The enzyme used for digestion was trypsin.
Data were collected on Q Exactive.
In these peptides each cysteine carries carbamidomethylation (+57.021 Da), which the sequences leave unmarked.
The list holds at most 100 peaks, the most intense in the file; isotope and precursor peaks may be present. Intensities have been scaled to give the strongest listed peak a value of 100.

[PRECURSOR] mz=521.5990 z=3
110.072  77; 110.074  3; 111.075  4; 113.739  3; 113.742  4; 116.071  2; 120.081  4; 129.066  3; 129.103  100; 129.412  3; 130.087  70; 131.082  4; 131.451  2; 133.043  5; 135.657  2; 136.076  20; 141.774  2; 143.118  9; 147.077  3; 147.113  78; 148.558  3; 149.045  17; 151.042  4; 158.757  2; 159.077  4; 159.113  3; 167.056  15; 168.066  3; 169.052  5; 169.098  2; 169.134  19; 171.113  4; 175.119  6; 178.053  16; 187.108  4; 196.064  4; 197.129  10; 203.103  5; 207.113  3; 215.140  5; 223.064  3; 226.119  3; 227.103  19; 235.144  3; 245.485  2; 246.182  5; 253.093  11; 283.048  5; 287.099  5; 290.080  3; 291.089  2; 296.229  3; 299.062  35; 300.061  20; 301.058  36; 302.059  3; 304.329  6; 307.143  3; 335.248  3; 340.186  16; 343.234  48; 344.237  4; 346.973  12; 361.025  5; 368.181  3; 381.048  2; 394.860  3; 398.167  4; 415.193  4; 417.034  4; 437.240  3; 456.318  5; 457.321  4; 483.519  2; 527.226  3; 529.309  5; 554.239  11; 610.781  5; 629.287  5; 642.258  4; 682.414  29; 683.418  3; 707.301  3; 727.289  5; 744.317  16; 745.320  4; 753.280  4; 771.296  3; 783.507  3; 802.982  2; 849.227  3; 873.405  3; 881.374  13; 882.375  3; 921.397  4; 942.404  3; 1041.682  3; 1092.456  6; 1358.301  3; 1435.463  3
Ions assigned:
- imm. H, 110.072
- imm. H isotope, 111.075
- y1-H2O, 129.103
- y1-NH3, 130.087
- y1, 147.113
- b2-NH3, 169.098
- y2, 246.182
- int. GND, 287.099
- int. PEI, 340.186
- y3, 343.234
- y3 isotope, 344.237
- b4-NH3, 398.167
- b4, 415.193
- int. PEIP, 437.240
- y4, 456.318
- b10++, 554.239
- b11++, 610.781
- b6, 629.287
- y6, 682.414
- y6 isotope, 683.418
- b7-NH3, 727.289
- b7, 744.317
- b7 isotope, 745.320
- b8, 881.374
- b8 isotope, 882.375
Best hit: KGNDVDDHPEIPVK
P(correct): 0.99
Modifications: none | Calculated mass: 1561.7736 Da | Error: +1.0 ppm | Explained intensity: 54% | Cleavages seen: 8 of 13 | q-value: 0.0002 | Measured neutral mass: 1561.775 Da